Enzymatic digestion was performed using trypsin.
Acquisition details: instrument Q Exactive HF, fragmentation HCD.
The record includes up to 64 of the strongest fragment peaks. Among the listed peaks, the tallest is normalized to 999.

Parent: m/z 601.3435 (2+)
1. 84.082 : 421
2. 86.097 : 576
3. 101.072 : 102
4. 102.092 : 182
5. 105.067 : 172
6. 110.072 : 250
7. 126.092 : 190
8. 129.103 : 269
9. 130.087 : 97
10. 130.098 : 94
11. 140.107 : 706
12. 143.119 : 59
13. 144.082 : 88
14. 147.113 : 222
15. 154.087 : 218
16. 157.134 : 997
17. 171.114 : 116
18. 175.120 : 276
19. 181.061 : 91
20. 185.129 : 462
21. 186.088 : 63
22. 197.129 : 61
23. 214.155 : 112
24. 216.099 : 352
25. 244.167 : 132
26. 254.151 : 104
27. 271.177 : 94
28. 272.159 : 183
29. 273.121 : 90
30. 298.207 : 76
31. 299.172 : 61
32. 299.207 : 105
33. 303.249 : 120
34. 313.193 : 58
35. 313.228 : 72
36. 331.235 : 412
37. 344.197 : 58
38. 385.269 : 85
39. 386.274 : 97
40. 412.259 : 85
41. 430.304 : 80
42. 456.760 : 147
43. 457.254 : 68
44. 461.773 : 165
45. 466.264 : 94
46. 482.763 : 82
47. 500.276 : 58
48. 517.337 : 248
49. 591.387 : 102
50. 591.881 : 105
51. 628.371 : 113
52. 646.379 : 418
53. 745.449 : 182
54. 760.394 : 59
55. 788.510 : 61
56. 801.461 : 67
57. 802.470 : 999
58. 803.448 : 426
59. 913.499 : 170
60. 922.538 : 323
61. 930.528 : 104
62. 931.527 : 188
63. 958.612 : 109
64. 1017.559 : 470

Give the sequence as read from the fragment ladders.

Charge 2+ and m/z 601.3435 put the neutral mass of the precursor at 1200.672 Da.

The y series is read from the C-terminus and starts from water plus a proton (19.018):
y1 147.113: +128.095 = K
y 331.235: +184.122 = perhaps A + L/I (order unknown)
y 430.304: +99.069 = V
y 517.337: +87.033 = S
y 646.379: +129.042 = E
y 745.449: +99.070 = V
y 802.470: +57.021 = G
y 930.528: +128.058 = Q
y 1017.559: +87.031 = S
Last y ion to whole peptide (MH+): 184.12 = perhaps A + L/I (order unknown)

In the b series, reading runs from the N-terminus and begins at a proton (1.007):
b2 185.129: +184.122 = perhaps A + L/I (order unknown)
b3 272.159: +87.030 = S

The steps fix <184.122>SQGVESV<184.122>K, where a mass stands for residues that they leave open.

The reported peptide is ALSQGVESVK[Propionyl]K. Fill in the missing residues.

AL accounts for the 184.122 gap (calc. 184.121).
K[Propionyl] accounts for the 184.122 gap (calc. 184.121).
The whole peptide comes to 1200.671 Da, against 1200.672 measured.

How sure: 0.90
Marked peaks: 147.113: y1, 331.235: y2, 430.304: y3, 517.337: y4, 646.379: y5, 745.449: y6, 802.470: y7, 930.528: y8, 1017.559: y9, 185.129: b2, 272.159: b3, 129.103: y1-H2O, 130.087: y1-NH3, 628.371: y5-H2O, 913.499: y8-NH3, 456.760: y8-H2O^2, 457.254: y8-NH3^2, 500.276: y9-H2O^2, 254.151: b3-H2O, 157.134: a2, 244.167: a3, 186.088: int QG, 216.099: int SQ, 273.121: int SQG, 84.082: Imm-K-NH3, 86.097: Imm-L/I, 101.072: Imm-Q